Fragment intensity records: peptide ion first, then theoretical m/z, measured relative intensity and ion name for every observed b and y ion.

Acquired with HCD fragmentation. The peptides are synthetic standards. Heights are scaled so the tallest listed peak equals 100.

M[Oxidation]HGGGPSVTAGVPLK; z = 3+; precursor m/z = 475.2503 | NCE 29
147.113 14 y(1)
260.197 4 y(2)
277.113 6 b(6)^2+
285.102 13 b(2)
292.692 2 y(6)^2+
320.629 8 b(7)^2+
342.123 4 b(3)
343.216 9 y(7)^2+
357.250 100 y(3)
370.163 4 b(8)^2+
399.145 3 b(4)
420.687 8 b(9)^2+
456.166 27 b(5)
456.318 6 y(4)
484.716 1 b(11)^2+
513.340 70 y(5)
534.251 1 b(12)^2+
553.219 2 b(6)
584.377 56 y(6)
640.251 45 b(7)
685.424 76 y(7)
739.319 24 b(8)
784.493 4 y(8)
840.367 2 b(9)
871.525 3 y(9)
968.425 2 b(11)

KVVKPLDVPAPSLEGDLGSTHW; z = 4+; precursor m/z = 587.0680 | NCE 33
205.097 5 y(1)
228.171 8 b(2)
327.239 11 b(3)
342.156 40 y(2)
350.674 6 y(6)^2+
382.241 2 b(11)^3+
390.753 2 b(7)^2+
408.188 1 y(7)^2+
411.252 3 b(12)^3+
440.287 10 b(8)^2+
443.204 11 y(3)
448.947 1 b(13)^3+
455.334 8 b(4)
488.813 12 b(9)^2+
491.961 1 b(14)^3+
501.220 1 y(9)^2+
524.332 54 b(10)^2+
530.236 13 y(4)
552.387 1 b(5)
557.762 1 y(10)^2+
572.858 6 b(11)^2+
587.257 100 y(5)
601.278 1 y(11)^2+
616.374 40 b(12)^2+
649.804 1 y(12)^2+
665.471 1 b(6)
672.916 12 b(13)^2+
700.341 15 y(6)
737.437 4 b(14)^2+
765.948 1 b(15)^2+
780.498 4 b(7)
815.368 6 y(7)
823.462 11 b(16)^2+
872.390 21 y(8)
879.566 19 b(8)
976.619 1 b(9)
1001.432 7 y(9)
1047.656 16 b(10)
1231.741 1 b(12)

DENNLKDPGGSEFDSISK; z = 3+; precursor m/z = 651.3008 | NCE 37
147.113 36 y(1)
234.145 100 y(2)
245.077 61 b(2)
347.229 16 y(3)
359.120 15 b(3)
434.261 54 y(4)
473.163 24 b(4)
549.288 52 y(5)
562.267 20 y(11)^2+
586.247 15 b(5)
683.828 9 y(13)^2+
696.356 81 y(6)
740.370 6 y(14)^2+
825.399 23 y(7)
829.369 41 b(7)
854.413 5 y(16)^2+
912.431 14 y(8)
969.452 24 y(9)
1026.474 24 y(10)
1040.464 4 b(10)
1123.527 53 y(11)
1238.554 11 y(12)

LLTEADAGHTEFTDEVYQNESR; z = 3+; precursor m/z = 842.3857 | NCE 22
175.119 4 y(1)
227.175 56 b(2)
262.151 12 y(2)
317.151 3 y(5)^2+
328.223 14 b(3)
391.194 7 y(3)
398.683 22 y(6)^2+
448.217 8 y(7)^2+
454.727 1 b(9)^2+
457.266 5 b(4)
505.237 29 y(4)
512.738 3 y(8)^2+
528.303 5 b(5)
569.772 5 b(11)^2+
570.252 3 y(9)^2+
620.776 3 y(10)^2+
633.295 40 y(5)
643.307 7 b(12)^2+
693.830 5 b(13)^2+
694.310 7 y(11)^2+
714.367 2 b(7)
751.344 19 b(14)^2+
771.388 2 b(8)
796.358 100 y(6)
809.355 6 y(13)^2+
815.865 53 b(15)^2+
865.399 21 b(16)^2+
877.884 2 y(14)^2+
895.427 21 y(7)
906.395 5 y(15)^2+
908.447 2 b(9)
941.914 7 y(16)^2+
946.931 4 b(17)^2+
999.427 11 y(17)^2+
1009.495 1 b(10)
1010.960 2 b(18)^2+
1024.469 8 y(8)
1034.946 18 y(18)^2+
1099.467 15 y(19)^2+
1132.503 3 b(20)^2+
1138.537 6 b(11)
1139.496 11 y(9)
1149.991 84 y(20)^2+
1206.533 6 y(21)^2+
1240.544 5 y(10)
1285.606 5 b(12)
1386.654 2 b(13)
1387.612 4 y(11)
1501.681 1 b(14)
1516.655 1 y(12)
1617.703 1 y(13)
1630.723 3 b(15)
1729.792 3 b(16)

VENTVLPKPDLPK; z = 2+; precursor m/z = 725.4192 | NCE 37
147.113 12 y(1)
229.118 45 b(2)
244.166 76 y(2)
343.161 19 b(3)
357.250 21 y(3)
397.742 4 y(7)^2+
444.209 28 b(4)
472.277 1 y(4)
543.277 7 b(5)
554.342 1 y(10)^2+
569.329 90 y(5)
611.364 5 y(11)^2+
656.361 2 b(6)
675.885 1 y(12)^2+
697.424 12 y(6)
794.477 100 y(7)
907.561 55 y(8)
978.562 3 b(9)
1006.630 17 y(9)
1093.589 3 b(10)
1107.677 9 y(10)
1221.720 8 y(11)